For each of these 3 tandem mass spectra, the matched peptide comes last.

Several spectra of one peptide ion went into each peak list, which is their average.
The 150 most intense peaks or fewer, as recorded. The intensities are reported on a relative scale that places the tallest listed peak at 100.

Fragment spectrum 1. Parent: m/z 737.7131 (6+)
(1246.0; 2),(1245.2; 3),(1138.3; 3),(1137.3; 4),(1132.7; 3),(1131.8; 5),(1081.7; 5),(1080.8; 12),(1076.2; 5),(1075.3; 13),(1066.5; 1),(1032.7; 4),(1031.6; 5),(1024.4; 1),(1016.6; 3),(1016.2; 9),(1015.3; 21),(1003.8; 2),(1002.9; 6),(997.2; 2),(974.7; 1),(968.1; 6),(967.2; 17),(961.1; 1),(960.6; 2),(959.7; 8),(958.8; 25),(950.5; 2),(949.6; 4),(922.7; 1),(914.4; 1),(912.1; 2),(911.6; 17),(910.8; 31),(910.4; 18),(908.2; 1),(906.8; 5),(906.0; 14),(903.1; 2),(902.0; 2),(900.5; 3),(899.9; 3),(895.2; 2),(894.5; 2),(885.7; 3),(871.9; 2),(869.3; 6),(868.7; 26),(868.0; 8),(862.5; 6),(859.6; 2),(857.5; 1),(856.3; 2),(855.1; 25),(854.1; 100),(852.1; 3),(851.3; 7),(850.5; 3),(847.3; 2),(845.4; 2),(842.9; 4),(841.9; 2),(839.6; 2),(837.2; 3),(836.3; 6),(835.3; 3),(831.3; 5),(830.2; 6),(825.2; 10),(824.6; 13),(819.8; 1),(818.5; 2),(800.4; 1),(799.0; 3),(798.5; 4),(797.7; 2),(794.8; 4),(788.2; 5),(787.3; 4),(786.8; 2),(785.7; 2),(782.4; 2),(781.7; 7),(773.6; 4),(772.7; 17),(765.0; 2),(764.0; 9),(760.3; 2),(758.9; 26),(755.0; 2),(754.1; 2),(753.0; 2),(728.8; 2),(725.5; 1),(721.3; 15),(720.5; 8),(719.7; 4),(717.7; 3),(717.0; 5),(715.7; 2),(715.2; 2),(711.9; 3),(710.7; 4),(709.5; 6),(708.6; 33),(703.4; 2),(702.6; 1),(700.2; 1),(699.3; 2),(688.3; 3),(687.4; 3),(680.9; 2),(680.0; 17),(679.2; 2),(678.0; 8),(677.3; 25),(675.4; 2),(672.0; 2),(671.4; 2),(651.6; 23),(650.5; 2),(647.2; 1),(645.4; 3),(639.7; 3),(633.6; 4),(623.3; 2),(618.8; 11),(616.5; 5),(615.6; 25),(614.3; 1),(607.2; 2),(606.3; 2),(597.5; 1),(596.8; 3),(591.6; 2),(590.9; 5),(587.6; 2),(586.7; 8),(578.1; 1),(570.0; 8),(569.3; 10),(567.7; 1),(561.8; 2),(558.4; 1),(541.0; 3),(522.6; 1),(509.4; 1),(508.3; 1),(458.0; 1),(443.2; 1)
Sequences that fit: {"IVLHTQISSLHPC(cam)TLSQLMISELLYQWGEEGFLAHVDR": "fairly confident, 90%"}
Intensity explained: 34% | Protein match: Kynurenine/alpha-aminoadipate aminotransferase, mitochondrial (Aadat, Q64602) | Stretches of unproven order: I1-Q17, S21-E22, W27-G28, E29-R38
Marked peaks: 586.7 y10^2+ | 708.6 y12^2+ | 772.7 y13^2+ | 854.1 y14^2+ | 910.8 y15^2+ | 967.2 y16^2+ | 1075.3 y18^2+ | 958.8 b17^2+ | 1015.3 b18^2+ | 1080.8 b19^2+ | 906.0 b24^3+ | 615.6 b11^2+ or y11^2+

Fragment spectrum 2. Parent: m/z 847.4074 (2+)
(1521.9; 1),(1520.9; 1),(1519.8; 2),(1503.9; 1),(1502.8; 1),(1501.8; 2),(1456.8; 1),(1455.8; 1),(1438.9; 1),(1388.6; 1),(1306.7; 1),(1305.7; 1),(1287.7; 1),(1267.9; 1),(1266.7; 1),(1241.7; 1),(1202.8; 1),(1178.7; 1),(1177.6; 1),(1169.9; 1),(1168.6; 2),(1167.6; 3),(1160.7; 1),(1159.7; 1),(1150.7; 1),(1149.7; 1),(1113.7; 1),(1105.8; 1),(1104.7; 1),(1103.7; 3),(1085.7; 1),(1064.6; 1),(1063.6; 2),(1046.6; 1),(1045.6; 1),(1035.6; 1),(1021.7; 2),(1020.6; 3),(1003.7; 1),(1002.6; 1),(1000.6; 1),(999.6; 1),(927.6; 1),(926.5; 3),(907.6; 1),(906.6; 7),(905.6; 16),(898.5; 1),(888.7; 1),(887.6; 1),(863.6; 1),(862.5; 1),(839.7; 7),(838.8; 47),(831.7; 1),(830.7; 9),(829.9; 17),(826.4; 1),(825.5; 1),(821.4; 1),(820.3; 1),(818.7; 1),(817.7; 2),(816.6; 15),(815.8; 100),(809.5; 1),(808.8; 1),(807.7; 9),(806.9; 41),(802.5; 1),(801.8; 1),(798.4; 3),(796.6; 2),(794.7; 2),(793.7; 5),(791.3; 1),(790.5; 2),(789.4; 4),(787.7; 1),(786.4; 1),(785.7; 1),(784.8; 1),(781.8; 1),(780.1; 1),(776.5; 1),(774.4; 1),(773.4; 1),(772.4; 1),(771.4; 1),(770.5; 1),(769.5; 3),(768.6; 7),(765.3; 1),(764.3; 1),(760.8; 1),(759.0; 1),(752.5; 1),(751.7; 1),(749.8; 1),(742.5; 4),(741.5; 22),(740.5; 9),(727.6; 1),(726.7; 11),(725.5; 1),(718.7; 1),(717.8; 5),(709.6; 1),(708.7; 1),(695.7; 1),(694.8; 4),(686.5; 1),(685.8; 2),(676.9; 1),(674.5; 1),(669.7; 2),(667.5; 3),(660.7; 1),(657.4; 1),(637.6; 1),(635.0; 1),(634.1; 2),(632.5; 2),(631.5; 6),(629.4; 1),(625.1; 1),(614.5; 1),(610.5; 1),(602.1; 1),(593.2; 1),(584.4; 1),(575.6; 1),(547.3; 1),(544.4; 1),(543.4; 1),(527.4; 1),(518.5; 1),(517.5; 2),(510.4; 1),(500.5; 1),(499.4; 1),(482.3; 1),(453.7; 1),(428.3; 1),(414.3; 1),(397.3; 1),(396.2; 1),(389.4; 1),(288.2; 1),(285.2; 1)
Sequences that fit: {"IENAVM(ox)DHHNQTIR": "confident, 99%"}
Intensity explained: 27% | Stretches of unproven order: I1-E2, A4-V5, N10-R14
Marked peaks: 631.5 y5 | 768.6 y6 | 905.6 y7 | 1020.6 y8 | 1167.6 y9 | 669.7 y11^2+ | 726.7 y12^2+ | 789.4 b7 | 926.5 b8 | 1063.6 b9 | 838.8 parent-H2O^2+ | 632.5 y5 M+1 | 769.5 y6 M+1 | 790.5 b7 M+1 | 906.6 y7 M+1 | 927.6 b8 M+1 | 1021.7 y8 M+1 | 1064.6 b9 M+1 | 1168.6 y9 M+1

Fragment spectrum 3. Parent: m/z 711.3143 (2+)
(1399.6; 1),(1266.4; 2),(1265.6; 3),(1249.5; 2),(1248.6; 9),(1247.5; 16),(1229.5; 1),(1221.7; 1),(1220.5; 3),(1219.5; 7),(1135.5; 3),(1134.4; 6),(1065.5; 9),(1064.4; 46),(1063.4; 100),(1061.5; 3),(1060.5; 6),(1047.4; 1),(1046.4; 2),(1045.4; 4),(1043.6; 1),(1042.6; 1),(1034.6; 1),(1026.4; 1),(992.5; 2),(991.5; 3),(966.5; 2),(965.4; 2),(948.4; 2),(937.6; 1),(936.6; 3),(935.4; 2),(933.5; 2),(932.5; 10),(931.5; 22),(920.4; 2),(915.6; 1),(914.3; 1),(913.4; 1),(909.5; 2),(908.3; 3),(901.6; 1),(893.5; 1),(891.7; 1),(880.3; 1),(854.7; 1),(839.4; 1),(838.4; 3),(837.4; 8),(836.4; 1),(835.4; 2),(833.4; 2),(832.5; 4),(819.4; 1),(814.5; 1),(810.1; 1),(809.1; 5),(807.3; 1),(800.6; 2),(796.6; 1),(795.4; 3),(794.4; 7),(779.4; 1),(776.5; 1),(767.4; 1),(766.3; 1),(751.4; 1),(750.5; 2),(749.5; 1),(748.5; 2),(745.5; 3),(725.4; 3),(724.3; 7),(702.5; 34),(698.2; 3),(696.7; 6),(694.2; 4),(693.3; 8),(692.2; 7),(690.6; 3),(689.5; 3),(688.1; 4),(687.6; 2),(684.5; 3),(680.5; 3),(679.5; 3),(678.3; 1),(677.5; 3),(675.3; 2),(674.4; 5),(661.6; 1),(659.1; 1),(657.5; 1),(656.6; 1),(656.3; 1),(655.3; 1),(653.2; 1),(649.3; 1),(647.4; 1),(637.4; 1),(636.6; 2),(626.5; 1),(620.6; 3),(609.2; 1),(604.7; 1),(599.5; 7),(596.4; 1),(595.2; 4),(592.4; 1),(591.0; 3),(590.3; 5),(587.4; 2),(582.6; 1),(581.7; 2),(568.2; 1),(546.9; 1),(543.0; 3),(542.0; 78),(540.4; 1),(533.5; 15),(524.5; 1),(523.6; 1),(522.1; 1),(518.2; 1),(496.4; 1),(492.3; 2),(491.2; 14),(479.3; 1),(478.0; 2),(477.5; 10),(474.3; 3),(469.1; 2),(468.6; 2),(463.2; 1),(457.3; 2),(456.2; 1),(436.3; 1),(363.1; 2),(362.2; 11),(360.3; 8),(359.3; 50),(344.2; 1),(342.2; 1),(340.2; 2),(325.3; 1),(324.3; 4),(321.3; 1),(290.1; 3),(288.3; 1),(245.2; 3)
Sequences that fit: {"MNIEDAQEEQSK": "fairly confident, 90%"}
Intensity explained: 46% | Stretches of unproven order: M1-I3, E4-A6, Q7-E8, Q10-K12
Marked peaks: 362.2 y3 | 491.2 y4 | 1063.4 y9 | 359.3 b3 | 674.4 b6 | 931.5 b8 | 1060.5 b9 | 474.3 y4-NH3 | 1045.4 y9-H2O | 1247.5 a11 | 702.5 parent-H2O^2+ | 360.3 b3 M+1 | 363.1 y3 M+1 | 492.3 y4 M+1 | 675.3 b6 M+1 | 932.5 b8 M+1 | 1061.5 b9 M+1 | 1064.4 y9 M+1

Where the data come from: Organism(s): Rattus norvegicus. Note that fragmentation was by CID. Fragment masses are of low resolution, good to about 0.5 m/z.